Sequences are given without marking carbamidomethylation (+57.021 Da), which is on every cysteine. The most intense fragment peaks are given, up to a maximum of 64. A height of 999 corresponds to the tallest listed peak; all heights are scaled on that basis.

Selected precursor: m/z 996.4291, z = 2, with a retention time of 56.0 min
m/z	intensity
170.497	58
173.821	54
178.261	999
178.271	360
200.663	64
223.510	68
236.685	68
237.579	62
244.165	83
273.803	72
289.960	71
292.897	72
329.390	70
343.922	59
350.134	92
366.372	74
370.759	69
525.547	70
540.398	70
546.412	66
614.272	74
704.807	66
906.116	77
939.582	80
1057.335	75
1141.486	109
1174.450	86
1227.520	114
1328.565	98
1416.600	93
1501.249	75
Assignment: FSDLNSTSGDSDMYDLPK [60%] or anything else [40%]
Observed mass: 1990.844 Da
Identified fragments: y2 at 244.165, b3 at 350.134, y11 at 1227.520, y12 at 1328.565

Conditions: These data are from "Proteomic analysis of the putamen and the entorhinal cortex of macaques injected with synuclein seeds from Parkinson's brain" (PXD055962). Baboons were injected in the striatum with small or large alpha-synuclein proteopathic seeds purified from Parkinson's disease brains to study prion-like spreading in primates. Proteomics of the putamen (local) and entorhinal cortex (distant) was performed to assess temporal and spatial responses to seed injection. Putamen and entorhinal cortex patches lysed in RIPA; 5 µg protein short SDS-PAGE, in-gel trypsin digestion, peptide extraction; label-free LC-MS/MS on Orbitrap Fusion Lumos. The sample: organism: Papio (baboon). Digestion protease: trypsin. Instrument: Orbitrap Fusion Lumos (fragmentation by HCD).